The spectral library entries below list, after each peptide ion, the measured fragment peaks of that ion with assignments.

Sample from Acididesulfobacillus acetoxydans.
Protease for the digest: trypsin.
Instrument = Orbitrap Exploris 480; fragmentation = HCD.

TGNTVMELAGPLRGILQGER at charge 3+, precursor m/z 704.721
820.46:999 (y15^2)
869.99:396 (y16^2)
129.10:297
754.94:262 (y14^2)
921.00:211
690.41:195 (y13^2)
857.49:194
920.51:159 (y17^2)
921.52:159
1044.50:149
633.87:146 (y12^2)
598.35:117 (y11^2)
374.17:117 (b4)
175.12:99 (y1)
956.56:95
699.05:94 (p-NH3^3)
273.12:91 (b3)
977.54:89 (y18^2)
356.16:88 (b4-H2O)
120.08:86
687.38:84
428.22:81
159.08:78 (b2)
500.27:73
471.31:63
131.08:59 (a2)
1006.05:58 (y19^2)
136.08:55
110.07:55
800.43:54
1157.60:53
455.23:51 (b5-H2O)
102.06:50 (immonium E)
816.41:48
822.94:48
201.12:47 (TV internal)
777.94:47
772.42:46 (y7)
871.47:45
749.91:45
960.52:44 (b19-H2O^2)
799.94:44
826.46:44
721.39:44
216.10:43 (NT internal)
473.24:43 (b5)
700.37:42
935.51:42
1045.53:42
1038.59:42
878.49:41
911.51:40 (y8-NH3)
915.48:40
1037.53:39
853.48:39
427.23:39
698.72:38 (p-H2O^3)
708.38:38
806.45:38
410.21:37
693.38:37
522.75:36
143.12:35
599.36:34
478.78:34
499.95:34
104.05:34 (immonium M)
869.45:34
613.99:34
782.40:33
749.42:33
456.21:33 (b5-NH3)
696.37:32
688.37:32
183.15:32
825.45:32
722.41:32
101.96:31
685.38:31
609.34:30
701.36:30
647.35:30
240.14:30
671.37:30
854.46:30
590.34:30
185.17:29
130.09:29
246.16:28
297.16:26
539.79:26
602.32:26 (y5)
198.09:26 (NT-H2O internal)
646.35:25
158.09:25 (y1-NH3)
618.01:24
490.77:24
133.20:24
820.81:18
Conf.: very high

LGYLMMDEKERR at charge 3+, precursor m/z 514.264
327.73:999
505.31:245
896.50:241
175.12:192 (y1)
714.34:182 (y11^2)
129.10:158
505.80:137
504.82:131
171.11:106 (b2)
508.27:97
839.48:89
604.31:85 (y9^2)
136.08:85 (immonium Y)
120.08:79
547.76:77 (y8^2)
709.34:72 (b6)
734.92:71
385.26:67
642.36:66
685.83:65 (y10^2)
870.50:65
637.41:63
752.45:60
852.50:59
594.31:55
143.12:54 (a2)
755.44:53
272.17:52
708.34:50
692.37:50
110.07:49
112.09:49 (immonium R-NH3)
635.29:46
944.38:45
840.37:45
457.27:45
104.05:45 (immonium M)
187.07:44
634.79:41
255.15:41
159.08:41
492.80:40
412.74:40
102.06:39 (immonium E)
212.10:39
593.31:38
183.11:37
496.79:36
524.33:36
442.27:35
496.29:34
943.38:33
449.25:33
507.94:33
650.36:32
373.17:32
523.27:30
727.45:30
201.12:28
608.86:27
411.24:27
489.80:27
522.27:26
490.28:26
517.31:25
551.29:25
486.27:25
359.21:25 (y5^2)
583.61:25
683.37:25
779.41:25
385.74:25
498.81:25
559.33:25
805.87:24
854.49:24
440.78:23
506.30:23
173.13:23
420.25:22
746.35:22
1057.49:22
332.72:21
842.37:21
147.11:21
130.09:21
191.12:20
423.19:20
440.25:20
729.85:20
824.46:20
323.19:20
579.31:20
587.33:20
1083.54:20
638.42:19
1404.05:19
600.30:19
254.16:19
141.07:18
Conf.: very high

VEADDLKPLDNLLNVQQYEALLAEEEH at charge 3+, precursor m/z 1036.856
614.24:999 (y5)
727.32:859 (y6)
840.42:738 (y7)
129.10:712
1040.50:671 (y9)
911.46:583 (y8)
605.80:500 (b11^2)
1323.70:487 (b12)
229.12:482 (b2)
1203.57:476 (y10)
543.20:459 (y4)
1210.61:441 (b11)
662.35:438 (b12^2)
643.30:416 (b6)
825.44:396 (b15^2)
1442.64:387 (y12-NH3)
156.08:359 (y1)
544.22:357
648.84:333
1331.62:323 (y11)
1404.66:306
648.35:287
228.13:270 (NL internal)
828.80:264
415.18:239 (b4)
Conf.: very high

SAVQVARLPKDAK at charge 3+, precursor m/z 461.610
524.25:999
612.88:921 (y11^2)
360.69:851
563.34:745 (y10^2)
131.08:660 (a2)
129.10:645 (y1-H2O)
120.08:620
218.15:595 (y2)
720.37:527
623.32:519
159.08:424 (b2)
661.29:387
499.31:386 (y9^2)
175.12:377
554.83:348 (y10-NH3^2)
553.81:345
169.13:308
554.33:295
395.20:275
147.11:250 (y1)
233.17:233
908.53:217
104.05:213
453.21:204
197.13:181
266.15:175
1007.62:161
625.34:154
101.07:151 (immonium Q)
648.39:149 (y12^2)
648.90:135
143.12:134
228.14:133
202.08:132
200.14:125 (y2-H2O)
449.78:123 (y8^2)
553.31:123
157.13:114
533.23:113
609.33:108
780.47:101
130.09:101 (y1-NH3)
106.05:95
681.41:92
408.92:91 (y11^3)
258.15:90 (b3)
739.41:89
997.62:87 (y9)
165.10:86
558.33:85 (y5)
290.15:83
333.18:83 (y3)
406.56:82
540.33:81
539.83:81
603.88:80 (y11-H2O^2)
185.13:77
898.55:75 (y8)
651.33:74
110.07:74
518.29:73
774.37:72
583.34:71 (b11^2)
115.09:70
644.27:70
504.31:68
418.25:68
360.74:65
452.74:65
175.09:64
546.33:64
891.51:64
296.68:63
589.32:61
633.31:61
139.09:60
240.14:59 (b3-H2O)
591.34:58
694.32:58
211.11:58
639.88:57 (y12-NH3^2)
174.09:56
595.35:56
604.36:56 (y11-NH3^2)
624.84:56
745.34:55
245.14:55
444.23:54
406.23:54
630.31:54
156.08:53
171.11:53
490.30:53
998.60:52
468.76:52
129.11:51 (immonium R)
643.28:51
167.08:50
892.57:50
213.12:49
Conf.: very high